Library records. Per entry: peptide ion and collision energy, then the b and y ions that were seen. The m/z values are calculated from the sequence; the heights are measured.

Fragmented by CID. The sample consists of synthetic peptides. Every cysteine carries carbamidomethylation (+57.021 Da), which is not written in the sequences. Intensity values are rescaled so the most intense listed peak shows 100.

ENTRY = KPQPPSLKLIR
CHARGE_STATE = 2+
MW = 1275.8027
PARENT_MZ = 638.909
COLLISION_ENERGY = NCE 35
| Ion m/z | Int. | Ion |
| --- | --- | --- |
| 226.15 | 10 | b2 |
| 288.20 | 1 | y2 |
| 318.18 | 1 | b6²⁺ |
| 354.21 | 7 | b3 |
| 365.25 | 2 | y6²⁺ |
| 401.29 | 3 | y3 |
| 413.78 | 3 | y7²⁺ |
| 438.77 | 2 | b8²⁺ |
| 451.27 | 4 | b4 |
| 462.31 | 38 | y8²⁺ |
| 495.31 | 1 | b9²⁺ |
| 526.33 | 2 | y9²⁺ |
| 529.38 | 2 | y4 |
| 548.32 | 1 | b5 |
| 551.85 | 3 | b10²⁺ |
| 574.86 | 43 | y10²⁺ |
| 642.47 | 1 | y5 |
| 729.50 | 3 | y6 |
| 748.44 | 1 | b7 |
| 826.55 | 12 | y7 |
| 876.53 | 1 | b8 |
| 923.60 | 100 | y8 |
| 989.61 | 1 | b9 |
| 1051.66 | 15 | y9 |
| 1102.70 | 6 | b10 |
| 1148.71 | 7 | y10 |
$$$$

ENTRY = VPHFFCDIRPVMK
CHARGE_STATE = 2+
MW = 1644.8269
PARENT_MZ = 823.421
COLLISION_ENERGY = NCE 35
| Ion m/z | Int. | Ion |
| --- | --- | --- |
| 278.15 | 2 | y2 |
| 334.19 | 5 | b3 |
| 372.23 | 1 | y6²⁺ |
| 377.22 | 1 | y3 |
| 394.68 | 1 | b6²⁺ |
| 452.19 | 1 | b7²⁺ |
| 474.27 | 17 | y4 |
| 481.26 | 6 | b4 |
| 583.30 | 1 | y9²⁺ |
| 586.79 | 7 | b9²⁺ |
| 628.32 | 7 | b5 |
| 630.38 | 15 | y5 |
| 635.31 | 2 | b10²⁺ |
| 656.83 | 8 | y10²⁺ |
| 684.85 | 5 | b11²⁺ |
| 743.46 | 100 | y6 |
| 750.37 | 25 | b12²⁺ |
| 773.89 | 66 | y12²⁺ |
| 788.35 | 4 | b6 |
| 858.49 | 6 | y7 |
| 903.38 | 52 | b7 |
| 1016.47 | 9 | b8 |
| 1018.52 | 21 | y8 |
| 1165.59 | 49 | y9 |
| 1172.57 | 19 | b9 |
| 1269.62 | 1 | b10 |
| 1312.65 | 27 | y10 |
| 1368.69 | 2 | b11 |
| 1449.71 | 9 | y11 |
| 1499.73 | 2 | b12 |
| 1546.77 | 1 | y12 |
$$$$

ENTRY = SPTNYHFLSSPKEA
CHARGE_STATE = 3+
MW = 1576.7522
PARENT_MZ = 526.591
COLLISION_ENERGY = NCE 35
| Ion m/z | Int. | Ion |
| --- | --- | --- |
| 174.10 | 1 | y3²⁺ |
| 185.09 | 16 | b2 |
| 219.10 | 4 | y2 |
| 266.14 | 2 | y5²⁺ |
| 286.14 | 5 | b3 |
| 347.19 | 3 | y3 |
| 350.66 | 6 | b6²⁺ |
| 366.20 | 6 | y7²⁺ |
| 400.18 | 5 | b4 |
| 424.19 | 12 | b7²⁺ |
| 444.25 | 13 | y4 |
| 480.73 | 17 | b8²⁺ |
| 508.26 | 100 | y9²⁺ |
| 531.28 | 3 | y5 |
| 563.25 | 10 | b5 |
| 567.76 | 5 | b10²⁺ |
| 589.80 | 9 | y10²⁺ |
| 616.29 | 8 | b11²⁺ |
| 618.31 | 26 | y6 |
| 646.82 | 12 | y11²⁺ |
| 680.34 | 12 | b12²⁺ |
| 697.34 | 53 | y12²⁺ |
| 700.30 | 9 | b6 |
| 731.39 | 10 | y7 |
| 744.86 | 22 | b13²⁺ |
| 847.37 | 5 | b7 |
| 878.46 | 4 | y8 |
| 960.46 | 2 | b8 |
| 1015.52 | 1 | y9 |
| 1047.49 | 1 | b9 |
| 1134.52 | 1 | b10 |
| 1178.58 | 1 | y10 |
$$$$

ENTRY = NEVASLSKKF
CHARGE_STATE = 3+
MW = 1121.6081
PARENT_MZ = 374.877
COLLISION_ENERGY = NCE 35
| Ion m/z | Int. | Ion |
| --- | --- | --- |
| 166.09 | 3 | y1 |
| 211.64 | 1 | y3²⁺ |
| 244.09 | 14 | b2 |
| 255.16 | 1 | y4²⁺ |
| 294.18 | 2 | y2 |
| 311.70 | 2 | y5²⁺ |
| 355.22 | 14 | y6²⁺ |
| 390.73 | 48 | y7²⁺ |
| 414.20 | 1 | b4 |
| 415.22 | 1 | b8²⁺ |
| 422.28 | 2 | y3 |
| 440.27 | 100 | y8²⁺ |
| 479.27 | 1 | b9²⁺ |
| 501.23 | 1 | b5 |
| 504.79 | 11 | y9²⁺ |
| 509.31 | 1 | y4 |
| 614.31 | 1 | b6 |
| 622.39 | 1 | y5 |
| 709.42 | 1 | y6 |
| 780.46 | 1 | y7 |
| 829.44 | 1 | b8 |
$$$$

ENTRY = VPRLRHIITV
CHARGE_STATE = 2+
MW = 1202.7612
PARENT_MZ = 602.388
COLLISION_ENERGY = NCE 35
| Ion m/z | Int. | Ion |
| --- | --- | --- |
| 197.13 | 1 | b2 |
| 219.13 | 2 | y2 |
| 311.71 | 1 | b5²⁺ |
| 332.22 | 1 | y3 |
| 353.23 | 2 | b3 |
| 380.24 | 3 | b6²⁺ |
| 426.28 | 1 | y7²⁺ |
| 436.78 | 9 | b7²⁺ |
| 445.30 | 1 | y4 |
| 466.31 | 1 | b4 |
| 493.32 | 10 | b8²⁺ |
| 504.33 | 6 | y8²⁺ |
| 543.85 | 16 | b9²⁺ |
| 552.85 | 100 | y9²⁺ |
| 582.36 | 5 | y5 |
| 622.41 | 4 | b5 |
| 738.46 | 1 | y6 |
| 759.47 | 1 | b6 |
| 851.55 | 4 | y7 |
| 872.56 | 1 | b7 |
| 1007.65 | 1 | y8 |
| 1086.69 | 1 | b9 |
$$$$

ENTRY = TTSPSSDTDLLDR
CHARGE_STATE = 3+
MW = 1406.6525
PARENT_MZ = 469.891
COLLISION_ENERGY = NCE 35
| Ion m/z | Int. | Ion |
| --- | --- | --- |
| 175.12 | 18 | y1 |
| 202.12 | 5 | y3²⁺ |
| 203.10 | 18 | b2 |
| 258.66 | 19 | y4²⁺ |
| 290.13 | 30 | b3 |
| 290.15 | 30 | y2 |
| 316.17 | 12 | y5²⁺ |
| 366.70 | 15 | y6²⁺ |
| 387.19 | 9 | b4 |
| 403.23 | 100 | y3 |
| 424.21 | 15 | y7²⁺ |
| 467.73 | 1 | y8²⁺ |
| 474.22 | 2 | b5 |
| 511.24 | 6 | y9²⁺ |
| 516.31 | 33 | y4 |
| 559.77 | 11 | y10²⁺ |
| 561.25 | 8 | b6 |
| 603.29 | 15 | y11²⁺ |
| 631.34 | 22 | y5 |
| 676.28 | 7 | b7 |
| 732.39 | 2 | y6 |
| 777.33 | 4 | b8 |
| 847.42 | 1 | y7 |
| 892.35 | 7 | b9 |
| 1005.44 | 1 | b10 |
$$$$

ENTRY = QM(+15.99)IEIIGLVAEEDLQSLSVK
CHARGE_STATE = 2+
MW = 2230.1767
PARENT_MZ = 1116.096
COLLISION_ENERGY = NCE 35
| Ion m/z | Int. | Ion |
| --- | --- | --- |
| 333.21 | 6 | y3 |
| 389.19 | 2 | b3 |
| 446.30 | 5 | y4 |
| 518.23 | 7 | b4 |
| 533.33 | 15 | y5 |
| 631.31 | 10 | b5 |
| 659.35 | 1 | y12²⁺ |
| 661.39 | 9 | y6 |
| 744.40 | 11 | b6 |
| 744.40 | 11 | y14²⁺ |
| 774.47 | 7 | y7 |
| 801.42 | 9 | b7 |
| 857.49 | 3 | y16²⁺ |
| 889.50 | 21 | y8 |
| 914.50 | 24 | b8 |
| 922.01 | 4 | y17²⁺ |
| 978.55 | 2 | y18²⁺ |
| 1013.57 | 47 | b9 |
| 1018.54 | 28 | y9 |
| 1052.07 | 4 | y19²⁺ |
| 1084.61 | 28 | b10 |
| 1147.58 | 45 | y10 |
| 1213.65 | 7 | b11 |
| 1218.62 | 100 | y11 |
| 1317.69 | 56 | y12 |
| 1342.69 | 7 | b12 |
| 1430.77 | 14 | y13 |
| 1457.72 | 6 | b13 |
| 1487.80 | 79 | y14 |
| 1570.80 | 7 | b14 |
| 1600.88 | 27 | y15 |
| 1698.86 | 8 | b15 |
| 1713.96 | 10 | y16 |
| 1785.89 | 2 | b16 |
| 1843.01 | 3 | y17 |
| 1898.98 | 6 | b17 |
| 1956.09 | 2 | y18 |
| 1986.01 | 1 | b18 |
$$$$

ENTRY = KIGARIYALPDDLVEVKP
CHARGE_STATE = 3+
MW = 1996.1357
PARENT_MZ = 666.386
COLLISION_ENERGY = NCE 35
| Ion m/z | Int. | Ion |
| --- | --- | --- |
| 242.19 | 2 | b2 |
| 244.17 | 4 | y2 |
| 286.18 | 1 | y5²⁺ |
| 299.21 | 1 | b3 |
| 320.22 | 1 | b6²⁺ |
| 343.23 | 6 | y3 |
| 370.24 | 1 | b4 |
| 400.23 | 1 | y7²⁺ |
| 401.75 | 3 | b7²⁺ |
| 437.27 | 3 | b8²⁺ |
| 472.28 | 3 | y4 |
| 493.81 | 23 | b9²⁺ |
| 506.27 | 16 | y9²⁺ |
| 526.35 | 3 | b5 |
| 542.34 | 4 | b10²⁺ |
| 562.81 | 6 | y10²⁺ |
| 571.34 | 7 | y5 |
| 598.33 | 6 | y11²⁺ |
| 599.85 | 16 | b11²⁺ |
| 639.43 | 12 | b6 |
| 657.36 | 38 | b12²⁺ |
| 684.43 | 5 | y6 |
| 713.91 | 13 | b13²⁺ |
| 736.41 | 3 | y13²⁺ |
| 763.44 | 22 | b14²⁺ |
| 799.46 | 9 | y7 |
| 802.49 | 4 | b7 |
| 814.46 | 6 | y14²⁺ |
| 827.96 | 66 | b15²⁺ |
| 873.53 | 5 | b8 |
| 877.50 | 100 | b16²⁺ |
| 878.49 | 48 | y16²⁺ |
| 914.48 | 5 | y8 |
| 935.03 | 24 | y17²⁺ |
| 941.54 | 70 | b17²⁺ |
| 986.61 | 19 | b9 |
| 1011.54 | 18 | y9 |
| 1083.67 | 1 | b10 |
| 1124.62 | 1 | y10 |
| 1195.66 | 1 | y11 |
| 1198.69 | 1 | b11 |
| 1313.72 | 1 | b12 |
| 1426.81 | 1 | b13 |
| 1525.87 | 1 | b14 |
| 1627.91 | 1 | y14 |
| 1654.92 | 1 | b15 |
| 1753.98 | 1 | b16 |
$$$$

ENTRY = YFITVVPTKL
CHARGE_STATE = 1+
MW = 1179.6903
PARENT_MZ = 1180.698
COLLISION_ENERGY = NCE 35
| Ion m/z | Int. | Ion |
| --- | --- | --- |
| 361.24 | 2 | y3 |
| 424.22 | 4 | b3 |
| 458.30 | 100 | y4 |
| 525.27 | 5 | b4 |
| 557.37 | 42 | y5 |
| 624.34 | 21 | b5 |
| 656.43 | 8 | y6 |
| 723.41 | 22 | b6 |
| 757.48 | 16 | y7 |
| 820.46 | 1 | b7 |
| 870.57 | 7 | y8 |
| 921.51 | 3 | b8 |
| 1017.63 | 1 | y9 |
| 1049.60 | 8 | b9 |
$$$$

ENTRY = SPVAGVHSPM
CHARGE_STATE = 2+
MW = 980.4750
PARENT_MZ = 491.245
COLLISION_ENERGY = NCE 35
| Ion m/z | Int. | Ion |
| --- | --- | --- |
| 150.06 | 1 | y1 |
| 185.09 | 17 | b2 |
| 247.11 | 38 | y2 |
| 284.16 | 41 | b3 |
| 314.15 | 1 | y6²⁺ |
| 324.68 | 3 | b7²⁺ |
| 334.14 | 21 | y3 |
| 349.67 | 1 | y7²⁺ |
| 355.20 | 50 | b4 |
| 368.19 | 2 | b8²⁺ |
| 399.20 | 25 | y8²⁺ |
| 412.22 | 10 | b5 |
| 416.72 | 14 | b9²⁺ |
| 447.73 | 41 | y9²⁺ |
| 471.20 | 19 | y4 |
| 511.29 | 11 | b6 |
| 570.27 | 11 | y5 |
| 627.29 | 99 | y6 |
| 648.35 | 19 | b7 |
| 698.33 | 100 | y7 |
| 735.38 | 40 | b8 |
| 797.40 | 33 | y8 |
| 832.43 | 1 | b9 |
| 894.45 | 1 | y9 |
$$$$

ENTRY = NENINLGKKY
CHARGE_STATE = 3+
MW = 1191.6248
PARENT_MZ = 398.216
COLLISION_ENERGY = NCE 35
| Ion m/z | Int. | Ion |
| --- | --- | --- |
| 182.08 | 5 | y1 |
| 219.64 | 1 | y3²⁺ |
| 244.09 | 11 | b2 |
| 248.15 | 5 | y4²⁺ |
| 304.69 | 6 | y5²⁺ |
| 310.18 | 2 | y2 |
| 358.14 | 2 | b3 |
| 361.71 | 18 | y6²⁺ |
| 418.26 | 16 | y7²⁺ |
| 438.27 | 1 | y3 |
| 442.24 | 1 | b8²⁺ |
| 471.22 | 1 | b4 |
| 475.28 | 100 | y8²⁺ |
| 495.29 | 7 | y4 |
| 506.28 | 3 | b9²⁺ |
| 539.80 | 25 | y9²⁺ |
| 585.26 | 1 | b5 |
| 608.38 | 1 | y5 |
| 698.35 | 1 | b6 |
| 722.42 | 1 | y6 |
| 755.37 | 1 | b7 |
| 835.50 | 1 | y7 |
| 883.46 | 1 | b8 |
$$$$

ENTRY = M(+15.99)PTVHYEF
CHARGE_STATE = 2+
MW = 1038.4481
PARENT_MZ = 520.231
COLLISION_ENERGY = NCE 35
| Ion m/z | Int. | Ion |
| --- | --- | --- |
| 166.09 | 10 | y1 |
| 245.10 | 10 | b2 |
| 291.64 | 1 | b5²⁺ |
| 295.13 | 2 | y2 |
| 298.13 | 1 | y4²⁺ |
| 346.14 | 1 | b3 |
| 373.17 | 7 | b6²⁺ |
| 398.19 | 1 | y6²⁺ |
| 437.69 | 100 | b7²⁺ |
| 445.21 | 1 | b4 |
| 446.71 | 4 | y7²⁺ |
| 458.19 | 5 | y3 |
| 582.27 | 12 | b5 |
| 595.25 | 5 | y4 |
| 694.32 | 4 | y5 |
| 745.33 | 10 | b6 |
| 795.37 | 9 | y6 |
| 874.38 | 12 | b7 |
| 892.42 | 5 | y7 |
$$$$

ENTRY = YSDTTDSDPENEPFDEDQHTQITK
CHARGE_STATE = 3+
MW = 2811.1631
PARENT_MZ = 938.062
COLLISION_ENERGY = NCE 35
| Ion m/z | Int. | Ion |
| --- | --- | --- |
| 361.24 | 1 | y3 |
| 364.21 | 1 | y6²⁺ |
| 366.13 | 1 | b3 |
| 428.24 | 1 | y7²⁺ |
| 467.18 | 3 | b4 |
| 489.30 | 1 | y4 |
| 550.27 | 4 | y9²⁺ |
| 568.22 | 2 | b5 |
| 590.35 | 2 | y5 |
| 607.79 | 1 | y10²⁺ |
| 681.32 | 1 | y11²⁺ |
| 683.25 | 6 | b6 |
| 727.41 | 1 | y6 |
| 729.85 | 22 | y12²⁺ |
| 770.28 | 3 | b7 |
| 794.37 | 4 | y13²⁺ |
| 851.39 | 7 | y14²⁺ |
| 855.47 | 2 | y7 |
| 885.31 | 18 | b8 |
| 915.91 | 3 | y15²⁺ |
| 964.44 | 100 | y16²⁺ |
| 970.50 | 1 | y8 |
| 982.36 | 1 | b9 |
| 1021.95 | 18 | y17²⁺ |
| 1065.47 | 31 | y18²⁺ |
| 1099.54 | 2 | y9 |
| 1111.41 | 3 | b10 |
| 1111.92 | 3 | b19²⁺ |
| 1122.98 | 39 | y19²⁺ |
| 1162.44 | 2 | b20²⁺ |
| 1214.56 | 2 | y10 |
| 1224.03 | 14 | y21²⁺ |
| 1225.45 | 7 | b11 |
| 1226.47 | 19 | b21²⁺ |
| 1283.01 | 6 | b22²⁺ |
| 1354.49 | 5 | b12 |
| 1361.63 | 1 | y11 |
| 1458.69 | 6 | y12 |
| 1587.73 | 1 | y13 |
| 1701.77 | 1 | y14 |
| 1713.64 | 1 | b15 |
| 1842.68 | 1 | b16 |
| 1927.87 | 1 | y16 |
| 1957.71 | 1 | b17 |
$$$$